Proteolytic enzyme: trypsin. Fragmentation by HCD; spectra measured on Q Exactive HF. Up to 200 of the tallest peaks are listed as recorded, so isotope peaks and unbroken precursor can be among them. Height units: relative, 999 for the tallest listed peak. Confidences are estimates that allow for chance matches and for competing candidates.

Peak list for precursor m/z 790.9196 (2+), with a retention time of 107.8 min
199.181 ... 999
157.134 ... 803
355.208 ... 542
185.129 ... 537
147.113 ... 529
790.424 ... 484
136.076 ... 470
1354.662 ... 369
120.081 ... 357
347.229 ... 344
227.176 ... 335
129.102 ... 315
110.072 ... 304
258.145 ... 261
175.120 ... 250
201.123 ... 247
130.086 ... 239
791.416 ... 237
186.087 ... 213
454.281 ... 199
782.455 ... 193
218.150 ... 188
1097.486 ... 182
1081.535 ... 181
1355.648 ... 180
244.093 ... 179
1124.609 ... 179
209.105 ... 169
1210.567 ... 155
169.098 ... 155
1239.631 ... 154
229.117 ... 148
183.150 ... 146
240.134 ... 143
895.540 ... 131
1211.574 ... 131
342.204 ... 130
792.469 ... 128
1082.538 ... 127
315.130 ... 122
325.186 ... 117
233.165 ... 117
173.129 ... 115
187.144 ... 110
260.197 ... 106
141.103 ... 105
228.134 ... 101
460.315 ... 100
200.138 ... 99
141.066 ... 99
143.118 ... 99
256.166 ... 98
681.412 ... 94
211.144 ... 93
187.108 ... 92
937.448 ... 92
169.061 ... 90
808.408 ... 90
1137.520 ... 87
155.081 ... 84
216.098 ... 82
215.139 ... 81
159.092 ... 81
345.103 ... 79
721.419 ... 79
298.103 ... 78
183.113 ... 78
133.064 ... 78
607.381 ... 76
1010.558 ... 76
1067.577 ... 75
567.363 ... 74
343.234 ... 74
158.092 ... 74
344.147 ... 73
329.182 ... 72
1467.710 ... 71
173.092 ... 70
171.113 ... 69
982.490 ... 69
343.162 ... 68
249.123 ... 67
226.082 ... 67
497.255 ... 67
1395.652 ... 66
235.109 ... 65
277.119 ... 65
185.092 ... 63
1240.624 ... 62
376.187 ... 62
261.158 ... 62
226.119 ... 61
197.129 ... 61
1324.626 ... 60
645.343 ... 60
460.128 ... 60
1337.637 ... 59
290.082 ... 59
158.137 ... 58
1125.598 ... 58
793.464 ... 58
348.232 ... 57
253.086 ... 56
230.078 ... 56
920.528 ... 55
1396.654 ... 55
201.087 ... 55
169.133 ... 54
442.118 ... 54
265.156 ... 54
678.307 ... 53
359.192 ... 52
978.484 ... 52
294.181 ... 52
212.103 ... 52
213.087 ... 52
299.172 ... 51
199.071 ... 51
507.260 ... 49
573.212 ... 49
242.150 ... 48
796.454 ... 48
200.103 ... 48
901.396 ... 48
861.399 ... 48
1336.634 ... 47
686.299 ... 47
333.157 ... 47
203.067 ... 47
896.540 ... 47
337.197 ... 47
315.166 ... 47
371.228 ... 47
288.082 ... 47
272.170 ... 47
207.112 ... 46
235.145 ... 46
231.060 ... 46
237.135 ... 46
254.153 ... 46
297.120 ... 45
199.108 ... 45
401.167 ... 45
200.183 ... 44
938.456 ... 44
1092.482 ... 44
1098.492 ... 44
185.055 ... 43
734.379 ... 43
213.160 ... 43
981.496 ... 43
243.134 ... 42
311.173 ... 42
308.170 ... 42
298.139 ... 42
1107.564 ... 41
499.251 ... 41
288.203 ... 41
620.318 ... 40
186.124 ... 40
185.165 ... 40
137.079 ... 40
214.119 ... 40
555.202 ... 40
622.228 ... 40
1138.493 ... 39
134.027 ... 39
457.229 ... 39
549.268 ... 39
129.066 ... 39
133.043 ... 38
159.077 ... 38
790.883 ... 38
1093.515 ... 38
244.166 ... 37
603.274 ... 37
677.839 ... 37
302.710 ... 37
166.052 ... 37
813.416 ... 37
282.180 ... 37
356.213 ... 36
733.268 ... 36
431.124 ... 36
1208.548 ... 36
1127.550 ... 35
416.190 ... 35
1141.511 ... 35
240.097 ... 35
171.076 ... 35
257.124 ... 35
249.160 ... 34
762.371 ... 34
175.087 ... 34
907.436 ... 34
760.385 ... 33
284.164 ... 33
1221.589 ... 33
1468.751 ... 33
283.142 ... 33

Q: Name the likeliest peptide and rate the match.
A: ILDDGGDLTNLVHAK
ID confidence: 99%
Alternatives: none

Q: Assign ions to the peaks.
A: 110.07: imm. H, 129.10: y1-H2O, 130.09: y1-NH3, 147.11: y1, 199.18: a2, 200.14: y2-H2O, 200.18: a2 M+1, 201.12: y2-NH3, 218.15: y2, 227.18: b2, 230.08: int DGG, 288.08: int DDG, 308.17: int VHA, 311.17: int LTN-H2O, 329.18: int LTN, 337.20: y3-H2O, 342.20: b3, 343.16: int GGDL, 344.15: int LDD, 345.10: int DDGG, 355.21: y3, 356.21: y3 M+1, 401.17: int LDDG, 454.28: y4, 457.23: b4, 567.36: y5, 620.32: y12++, 677.84: y13++, 681.41: y6, 686.30: b7, 734.38: y14++, 782.46: y7, 895.54: y8, 896.54: y8 M+1, 1010.56: y9, 1067.58: y10, 1124.61: y11, 1127.55: b11, 1239.63: y12, 1240.62: y12 M+1, 1337.64: y13-NH3, 1354.66: y13

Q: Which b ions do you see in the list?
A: b2, b3, b4, b7 and b11.

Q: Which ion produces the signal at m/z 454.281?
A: m/z 454.281: y4, the last 4 residues (VHAK), charge 1+.